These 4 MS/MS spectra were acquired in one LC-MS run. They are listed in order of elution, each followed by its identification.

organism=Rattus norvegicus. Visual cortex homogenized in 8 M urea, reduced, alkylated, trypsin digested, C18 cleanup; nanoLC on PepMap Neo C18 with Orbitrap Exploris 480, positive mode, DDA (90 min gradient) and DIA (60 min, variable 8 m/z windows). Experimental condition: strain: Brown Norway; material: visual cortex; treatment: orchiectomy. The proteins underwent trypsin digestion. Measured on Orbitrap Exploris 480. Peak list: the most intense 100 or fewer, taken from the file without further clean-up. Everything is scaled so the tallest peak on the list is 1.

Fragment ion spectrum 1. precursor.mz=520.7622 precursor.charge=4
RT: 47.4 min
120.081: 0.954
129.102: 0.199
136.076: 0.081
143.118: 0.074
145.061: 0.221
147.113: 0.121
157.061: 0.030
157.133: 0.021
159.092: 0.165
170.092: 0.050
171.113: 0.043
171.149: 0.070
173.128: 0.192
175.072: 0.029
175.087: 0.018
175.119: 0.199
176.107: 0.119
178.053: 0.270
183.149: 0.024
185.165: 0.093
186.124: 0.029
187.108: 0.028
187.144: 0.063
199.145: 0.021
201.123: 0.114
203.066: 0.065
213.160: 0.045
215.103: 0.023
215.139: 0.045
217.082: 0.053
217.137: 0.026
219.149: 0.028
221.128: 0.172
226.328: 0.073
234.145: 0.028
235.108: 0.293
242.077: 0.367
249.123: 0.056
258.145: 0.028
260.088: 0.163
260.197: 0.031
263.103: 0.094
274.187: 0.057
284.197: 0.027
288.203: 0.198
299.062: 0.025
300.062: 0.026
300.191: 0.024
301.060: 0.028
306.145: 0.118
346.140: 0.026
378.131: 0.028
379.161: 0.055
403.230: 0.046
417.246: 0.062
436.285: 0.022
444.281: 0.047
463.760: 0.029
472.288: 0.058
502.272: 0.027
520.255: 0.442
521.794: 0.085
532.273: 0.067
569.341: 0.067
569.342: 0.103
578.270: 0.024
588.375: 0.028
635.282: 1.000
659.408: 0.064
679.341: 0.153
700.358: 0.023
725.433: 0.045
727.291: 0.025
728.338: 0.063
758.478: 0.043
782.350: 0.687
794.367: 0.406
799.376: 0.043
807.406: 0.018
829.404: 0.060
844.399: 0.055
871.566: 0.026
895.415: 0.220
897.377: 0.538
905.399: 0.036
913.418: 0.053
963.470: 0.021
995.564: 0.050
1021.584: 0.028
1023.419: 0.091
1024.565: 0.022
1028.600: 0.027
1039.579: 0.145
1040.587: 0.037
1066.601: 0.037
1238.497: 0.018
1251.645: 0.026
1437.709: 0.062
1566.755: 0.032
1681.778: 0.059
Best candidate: SLVVDEGEDDLGRGGHPLSK
Reliability: highly likely
Could also be: none in contention
Molecular formula: C87H142N26O33; Bond coverage: 11 of 19; Observed mass: 2079.020 Da; Stretches of unproven order: S1-L2, L11-H16, P17-L18
Ion assignments:
- 147.113: y(1)
- 234.145: y(2)
- 444.281: y(4)
- 1021.584: y(10)
- 1251.645: y(12)
- 1437.709: y(14)
- 1566.755: y(15)
- 1681.778: y(16)
- 201.123: b(2)
- 300.191: b(3)
- 700.358: b(7)
- 129.102: y(1)-H2O
- 173.128: a(2)
Probable second peptide in the scan: IMRPDDANVAGNVHGGTILK (4+, m/z 520.28): y(2) 260.197, y(6) 588.375, y(7) 725.433, b(6) 728.338, b(7) 799.376, b(8) 913.418, y(10) 995.564, y(11) 1066.601

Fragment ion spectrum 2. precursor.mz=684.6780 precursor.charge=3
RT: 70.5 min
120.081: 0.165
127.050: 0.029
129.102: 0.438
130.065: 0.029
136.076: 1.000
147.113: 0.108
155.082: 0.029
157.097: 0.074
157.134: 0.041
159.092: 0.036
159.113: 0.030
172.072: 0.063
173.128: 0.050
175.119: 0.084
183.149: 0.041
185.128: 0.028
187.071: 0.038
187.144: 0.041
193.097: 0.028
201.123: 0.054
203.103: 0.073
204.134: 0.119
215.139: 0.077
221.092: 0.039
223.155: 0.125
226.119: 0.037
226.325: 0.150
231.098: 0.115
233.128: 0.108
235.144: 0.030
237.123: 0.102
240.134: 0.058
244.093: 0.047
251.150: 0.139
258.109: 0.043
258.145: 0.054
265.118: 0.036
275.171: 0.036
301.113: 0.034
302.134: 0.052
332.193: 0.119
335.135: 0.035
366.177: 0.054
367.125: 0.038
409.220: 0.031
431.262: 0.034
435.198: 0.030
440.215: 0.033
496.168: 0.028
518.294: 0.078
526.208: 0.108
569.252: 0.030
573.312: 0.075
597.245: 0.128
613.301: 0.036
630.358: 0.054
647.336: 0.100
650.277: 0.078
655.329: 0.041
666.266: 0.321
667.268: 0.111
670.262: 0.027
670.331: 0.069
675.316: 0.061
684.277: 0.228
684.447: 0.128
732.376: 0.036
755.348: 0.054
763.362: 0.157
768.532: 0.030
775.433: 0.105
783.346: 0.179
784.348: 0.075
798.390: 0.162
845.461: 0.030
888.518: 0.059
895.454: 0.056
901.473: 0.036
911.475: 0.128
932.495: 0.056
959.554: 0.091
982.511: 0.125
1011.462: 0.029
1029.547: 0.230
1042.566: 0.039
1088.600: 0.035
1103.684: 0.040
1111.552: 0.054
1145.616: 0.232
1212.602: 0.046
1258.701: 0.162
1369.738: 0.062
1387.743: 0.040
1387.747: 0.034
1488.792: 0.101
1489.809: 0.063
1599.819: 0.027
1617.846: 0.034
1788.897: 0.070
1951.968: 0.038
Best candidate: NKEDYIPYPSIEEVVEK
Reliability: highly likely
Could also be: none in contention
Molecular formula: C93H142N20O32; Bond coverage: 7 of 16; Observed mass: 2051.012 Da; Stretches of unproven order: N1-Y5, P7-Y8, E12-E16
Ion assignments:
- 147.113: y(1)
- 732.376: y(6)
- 845.461: y(7)
- 932.495: y(8)
- 1029.547: y(9)
- 650.277: b(5)
- 763.362: b(6)
- 129.102: y(1)-H2O
- 258.145: y(2)-H2O
- 226.119: b(2)-NH3
- 655.329: PSIEEV internal
- 136.076: Imm-Y
Probable second peptide in the scan: GVTEAIQNFSFR (2+, m/z 684.85): b(2) 157.097, y(1) 175.119, y(3) 409.220, y(5) 670.331, y(6) 798.390, y(7) 911.475, y(8) 982.511, y(9) 1111.552, y(10) 1212.602

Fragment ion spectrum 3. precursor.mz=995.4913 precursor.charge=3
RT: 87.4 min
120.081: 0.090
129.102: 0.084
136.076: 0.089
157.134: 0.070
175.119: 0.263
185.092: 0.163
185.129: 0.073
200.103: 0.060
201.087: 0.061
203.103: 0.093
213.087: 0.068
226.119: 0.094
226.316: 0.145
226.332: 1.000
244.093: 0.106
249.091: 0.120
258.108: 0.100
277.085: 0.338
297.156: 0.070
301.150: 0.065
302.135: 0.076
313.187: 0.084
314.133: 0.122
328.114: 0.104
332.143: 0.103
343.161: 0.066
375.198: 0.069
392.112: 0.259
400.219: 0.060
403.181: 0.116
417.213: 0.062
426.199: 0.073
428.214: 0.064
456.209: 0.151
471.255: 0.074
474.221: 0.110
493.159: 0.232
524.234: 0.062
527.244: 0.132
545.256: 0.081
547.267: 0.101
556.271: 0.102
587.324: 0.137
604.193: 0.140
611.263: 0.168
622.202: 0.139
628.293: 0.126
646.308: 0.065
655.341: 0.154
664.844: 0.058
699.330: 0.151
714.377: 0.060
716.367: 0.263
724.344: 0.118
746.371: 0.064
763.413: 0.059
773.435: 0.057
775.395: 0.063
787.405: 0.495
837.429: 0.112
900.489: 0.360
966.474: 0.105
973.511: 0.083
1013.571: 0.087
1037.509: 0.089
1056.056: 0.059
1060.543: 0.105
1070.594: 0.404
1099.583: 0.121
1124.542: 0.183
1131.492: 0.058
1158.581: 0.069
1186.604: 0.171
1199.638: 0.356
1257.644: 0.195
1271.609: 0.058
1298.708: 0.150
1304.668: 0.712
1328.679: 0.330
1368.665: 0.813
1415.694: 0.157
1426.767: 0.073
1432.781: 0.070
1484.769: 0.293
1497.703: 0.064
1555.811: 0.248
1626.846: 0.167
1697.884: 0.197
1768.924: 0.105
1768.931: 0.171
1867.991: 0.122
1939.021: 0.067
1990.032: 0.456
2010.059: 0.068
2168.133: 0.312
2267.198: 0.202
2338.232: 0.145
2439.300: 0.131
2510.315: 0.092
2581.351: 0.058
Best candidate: ALQDQVSSQSADAQEQVEGLLAENNALR
Reliability: almost certain
Could also be: none in contention
Molecular formula: C122H202N38O49; Bond coverage: 16 of 27; Observed mass: 2983.452 Da; Stretches of unproven order: A1-L2, S7-Q14, N24-L27
Ion assignments:
- 175.119: y(1)
- 587.324: y(5)
- 716.367: y(6)
- 787.405: y(7)
- 900.489: y(8)
- 1013.571: y(9)
- 1070.594: y(10)
- 1199.638: y(11)
- 1298.708: y(12)
- 1426.767: y(13)
- 1555.811: y(14)
- 185.129: b(2)
- 313.187: b(3)
- 428.214: b(4)
- 556.271: b(5)
- 655.341: b(6)
- 157.134: a(2)
- 400.219: a(4)
- 258.108: ADA internal
- 343.161: DQV internal

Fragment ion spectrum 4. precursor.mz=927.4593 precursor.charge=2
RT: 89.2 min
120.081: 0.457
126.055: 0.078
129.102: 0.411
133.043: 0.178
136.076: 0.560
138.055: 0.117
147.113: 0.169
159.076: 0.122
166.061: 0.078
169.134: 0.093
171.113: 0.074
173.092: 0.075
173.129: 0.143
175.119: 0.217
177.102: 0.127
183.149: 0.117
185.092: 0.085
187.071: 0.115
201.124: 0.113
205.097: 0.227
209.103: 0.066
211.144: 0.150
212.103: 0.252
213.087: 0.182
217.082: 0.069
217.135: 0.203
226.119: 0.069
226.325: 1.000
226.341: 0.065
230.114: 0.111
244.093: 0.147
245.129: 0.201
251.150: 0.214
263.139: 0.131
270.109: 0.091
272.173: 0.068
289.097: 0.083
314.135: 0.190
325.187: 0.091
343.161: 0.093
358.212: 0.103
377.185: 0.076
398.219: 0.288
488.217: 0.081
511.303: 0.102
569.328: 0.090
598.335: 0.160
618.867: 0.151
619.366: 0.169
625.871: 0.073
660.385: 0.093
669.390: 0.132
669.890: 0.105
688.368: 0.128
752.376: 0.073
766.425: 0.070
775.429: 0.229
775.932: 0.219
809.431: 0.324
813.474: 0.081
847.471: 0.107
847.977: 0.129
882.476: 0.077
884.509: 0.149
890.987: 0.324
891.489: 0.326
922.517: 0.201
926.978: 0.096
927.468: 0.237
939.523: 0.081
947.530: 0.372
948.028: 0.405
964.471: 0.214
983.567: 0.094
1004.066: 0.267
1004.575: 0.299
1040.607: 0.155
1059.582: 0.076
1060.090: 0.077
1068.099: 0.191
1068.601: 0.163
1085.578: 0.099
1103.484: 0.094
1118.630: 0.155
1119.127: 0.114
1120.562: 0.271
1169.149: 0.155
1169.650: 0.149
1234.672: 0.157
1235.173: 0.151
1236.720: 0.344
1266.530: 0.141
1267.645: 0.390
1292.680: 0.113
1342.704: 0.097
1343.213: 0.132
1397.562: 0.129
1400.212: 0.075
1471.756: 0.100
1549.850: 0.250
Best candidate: MIDQVFGVFESPELSR
Reliability: highly likely
Could also be: none in contention
Molecular formula: C83H128N20O26S; Bond coverage: 7 of 15; Observed mass: 1852.904 Da; Stretches of unproven order: M1-I2, D3-Q4, G7-V8, F9-E10, S11-S15
Ion assignments:
- 175.119: y(1)
- 688.368: y(6)
- 964.471: y(8)
- 1120.562: y(10)
- 1267.645: y(11)
- 245.129: b(2)
- 488.217: b(4)
- 358.212: y(3)-NH3
- 217.135: a(2)
- 120.081: Imm-F